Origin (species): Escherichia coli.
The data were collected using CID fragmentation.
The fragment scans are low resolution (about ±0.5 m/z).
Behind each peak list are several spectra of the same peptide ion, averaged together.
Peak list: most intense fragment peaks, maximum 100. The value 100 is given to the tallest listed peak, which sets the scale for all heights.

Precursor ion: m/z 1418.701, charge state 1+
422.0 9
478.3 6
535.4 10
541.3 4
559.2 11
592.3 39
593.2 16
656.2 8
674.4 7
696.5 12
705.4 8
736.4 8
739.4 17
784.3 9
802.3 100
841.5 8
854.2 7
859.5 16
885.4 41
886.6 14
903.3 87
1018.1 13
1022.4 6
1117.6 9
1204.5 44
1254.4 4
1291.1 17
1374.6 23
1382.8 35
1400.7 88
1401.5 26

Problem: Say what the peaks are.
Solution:
| m/z | ion |
|---|---|
| 478.3 | y4 |
| 535.4 | y5 |
| 592.3 | y6 |
| 593.2 | y6+i |
| 696.5 | b7-H2O |
| 705.4 | y7 |
| 784.3 | y8-H2O |
| 802.3 | y8 |
| 885.4 | y9-H2O |
| 886.6 | y9-H2O+i |
| 903.3 | y9 |
| 1117.6 | y11 |
| 1204.5 | y12 |
| 1400.7 | prec-H2O |

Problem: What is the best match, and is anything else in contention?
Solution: ITSVDTPLGGDSEK
Assignment confidence: 0.99